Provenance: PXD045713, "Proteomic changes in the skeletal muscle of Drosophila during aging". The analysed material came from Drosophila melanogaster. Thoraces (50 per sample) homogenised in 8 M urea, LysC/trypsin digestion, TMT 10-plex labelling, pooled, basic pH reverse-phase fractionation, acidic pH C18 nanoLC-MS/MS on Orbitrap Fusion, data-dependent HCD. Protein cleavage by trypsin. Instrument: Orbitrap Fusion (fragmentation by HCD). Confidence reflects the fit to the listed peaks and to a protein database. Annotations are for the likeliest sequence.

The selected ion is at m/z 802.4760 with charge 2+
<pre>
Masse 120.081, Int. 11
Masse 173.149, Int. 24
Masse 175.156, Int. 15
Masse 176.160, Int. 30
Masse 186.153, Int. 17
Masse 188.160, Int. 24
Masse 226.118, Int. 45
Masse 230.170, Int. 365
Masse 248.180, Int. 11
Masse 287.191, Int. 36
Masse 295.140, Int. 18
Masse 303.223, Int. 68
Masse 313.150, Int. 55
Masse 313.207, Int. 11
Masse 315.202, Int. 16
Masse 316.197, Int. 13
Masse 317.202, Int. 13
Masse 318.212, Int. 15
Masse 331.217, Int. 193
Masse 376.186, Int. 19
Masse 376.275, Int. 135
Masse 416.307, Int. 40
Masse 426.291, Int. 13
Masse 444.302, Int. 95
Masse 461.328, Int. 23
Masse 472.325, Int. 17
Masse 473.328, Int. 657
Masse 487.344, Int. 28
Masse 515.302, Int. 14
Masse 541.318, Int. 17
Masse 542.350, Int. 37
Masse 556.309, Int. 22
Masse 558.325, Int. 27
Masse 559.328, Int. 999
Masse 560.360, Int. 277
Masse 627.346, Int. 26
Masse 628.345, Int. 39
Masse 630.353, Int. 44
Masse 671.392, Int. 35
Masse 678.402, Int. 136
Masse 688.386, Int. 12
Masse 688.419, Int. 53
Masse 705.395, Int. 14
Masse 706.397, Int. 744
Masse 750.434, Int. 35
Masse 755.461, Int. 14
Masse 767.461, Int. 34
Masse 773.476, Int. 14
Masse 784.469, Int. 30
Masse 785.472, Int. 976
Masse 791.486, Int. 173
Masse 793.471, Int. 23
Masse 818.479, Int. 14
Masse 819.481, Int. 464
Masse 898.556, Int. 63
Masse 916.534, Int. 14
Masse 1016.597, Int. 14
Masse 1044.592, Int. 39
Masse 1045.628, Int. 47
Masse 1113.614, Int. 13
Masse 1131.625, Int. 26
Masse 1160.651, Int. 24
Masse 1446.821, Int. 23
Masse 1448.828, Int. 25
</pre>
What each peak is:
m/z 376.275: y1
m/z 473.328: y2
m/z 560.360: y3
m/z 688.419: y4
m/z 785.472: y5
m/z 898.556: y6
m/z 1045.628: y7
m/z 1160.651: y8
m/z 331.217: b1
m/z 444.302: b2
m/z 559.328: b3
m/z 706.397: b4
m/z 819.481: b5
m/z 916.534: b6
m/z 1044.592: b7
m/z 1131.625: b8
m/z 542.350: y3-H2O
m/z 671.392: y4-NH3
m/z 767.461: y5-H2O
m/z 426.291: b2-H2O
m/z 541.318: b3-H2O
m/z 688.386: b4-H2O
m/z 1113.614: b8-H2O
m/z 303.223: a1
m/z 416.307: a2
m/z 678.402: a4
m/z 791.486: a5
m/z 1016.597: a7
m/z 793.471: p-H2O 2+
m/z 226.118: internal PQ
m/z 295.140: internal PQS-H2O
m/z 313.150: internal PQS
m/z 376.186: internal LDF
m/z 120.081: imm(F)
m/z 230.170: cleaved tag
Proposed peptide: (tmt)-TLDFIPQSPK(tmt) (prob. 99%)
Modified residues: a TMT 6/10/11-plex tag on the N-terminus and a TMT 6/10/11-plex tag on K10
Molecular formula: C69[13C]8H124N14[15N]2O20
Calculated monoisotopic mass: 1602.9387 Da
Precursor error: -0.8 ppm
Bonds covered: 9 of 9
Observed mass: 1602.937 Da
Order taken from the database: none